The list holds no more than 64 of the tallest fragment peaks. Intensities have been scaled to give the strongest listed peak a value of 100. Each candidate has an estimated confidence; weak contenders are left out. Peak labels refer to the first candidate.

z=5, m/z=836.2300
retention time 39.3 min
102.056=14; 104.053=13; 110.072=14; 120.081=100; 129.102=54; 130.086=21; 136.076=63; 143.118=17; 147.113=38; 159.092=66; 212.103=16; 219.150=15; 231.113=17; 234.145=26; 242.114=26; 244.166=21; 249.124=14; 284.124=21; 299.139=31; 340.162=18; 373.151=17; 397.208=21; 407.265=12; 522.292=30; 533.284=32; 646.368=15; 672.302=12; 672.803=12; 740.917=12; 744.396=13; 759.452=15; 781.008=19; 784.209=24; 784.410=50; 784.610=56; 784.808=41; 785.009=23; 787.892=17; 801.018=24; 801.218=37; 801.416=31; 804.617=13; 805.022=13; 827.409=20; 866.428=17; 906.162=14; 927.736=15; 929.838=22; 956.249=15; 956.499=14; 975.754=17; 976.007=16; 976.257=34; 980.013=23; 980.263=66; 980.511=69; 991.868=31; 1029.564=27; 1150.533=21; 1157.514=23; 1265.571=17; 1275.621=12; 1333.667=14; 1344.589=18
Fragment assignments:
- imm. M, 104.053
- imm. F, 120.081
- imm. Y, 136.076
- imm. W, 159.092
- b3-H2O+, 242.114
- y4+, 533.284
- y5+, 646.368
- y6+, 759.452
- y32^5, 784.410
- y32^5 iso1, 784.610
- y32^5 iso2, 784.808
- y32^5 iso3, 785.009
- y33^5, 804.617
- y21+++, 906.162
- y22+++, 929.838
- y23+++, 991.868
- y24+++, 1029.564
Shortlist:
1. ASTPN[Deamidated]GYDNGIIWATWKTRWYSMKKTTMKIIPFNR [less likely]
2. ASTPNGYDN[Deamidated]GIIWATWKTRWYSMKKTTMKIIPFNR [less likely]
These differ only in where the modification sits.
Precursor neutral mass: 4176.114 Da

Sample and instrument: The sample was obtained from Homo sapiens. The sample: material: blood plasma; clinical group: obesity; extract: undepleted plasma digest. Digestion: trypsin. Precursors were fragmented using HCD.